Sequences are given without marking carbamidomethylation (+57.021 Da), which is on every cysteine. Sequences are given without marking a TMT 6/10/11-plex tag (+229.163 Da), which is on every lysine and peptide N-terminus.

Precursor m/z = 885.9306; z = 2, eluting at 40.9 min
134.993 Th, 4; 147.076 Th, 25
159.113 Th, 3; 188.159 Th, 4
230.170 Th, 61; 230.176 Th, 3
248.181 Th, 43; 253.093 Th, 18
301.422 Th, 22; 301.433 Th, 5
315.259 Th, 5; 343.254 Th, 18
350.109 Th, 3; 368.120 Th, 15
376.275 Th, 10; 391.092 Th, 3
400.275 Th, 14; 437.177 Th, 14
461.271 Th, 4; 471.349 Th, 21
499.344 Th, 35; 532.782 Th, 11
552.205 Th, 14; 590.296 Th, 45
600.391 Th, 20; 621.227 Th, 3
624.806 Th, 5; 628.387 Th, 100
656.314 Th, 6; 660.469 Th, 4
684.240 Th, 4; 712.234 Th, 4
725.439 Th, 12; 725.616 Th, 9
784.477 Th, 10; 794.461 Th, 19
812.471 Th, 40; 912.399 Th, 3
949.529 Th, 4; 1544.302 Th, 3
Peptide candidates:
  LGVEPSHDDCVSVQ (confidence 99%)
PTMs: only the fixed ones
Chemical formula: C71[13C]4H120N19[15N]O27S
Theoretical neutral mass: 1769.8457 Da
Explained intensity: 79%
Source protein: Hexokinase-1 (Hk1, P17710)
Location: 415-428
Residues whose order the peaks leave open: C10-V13
Explained peaks:
- 147.076: y1
- 230.170: whole tag
- 253.093: HD internal
- 315.259: a1
- 343.254: b1
- 368.120: HDD internal
- 391.092: DDC internal
- 400.275: b2
- 437.177: PSHD internal
- 471.349: a3
- 499.344: b3
- 532.782: b8^2
- 552.205: PSHDD internal
- 590.296: b9^2
- 600.391: a4
- 628.387: b4
- 712.234: PSHDDC internal
- 725.439: b5
- 784.477: a6
- 794.461: b6-18
- 812.471: b6
- 949.529: b7

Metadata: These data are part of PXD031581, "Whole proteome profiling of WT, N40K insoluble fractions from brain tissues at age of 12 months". organism=Mus musculus. The peptides result from digestion with trypsin. The spectra come from Q Exactive HF, and fragmentation was by HCD.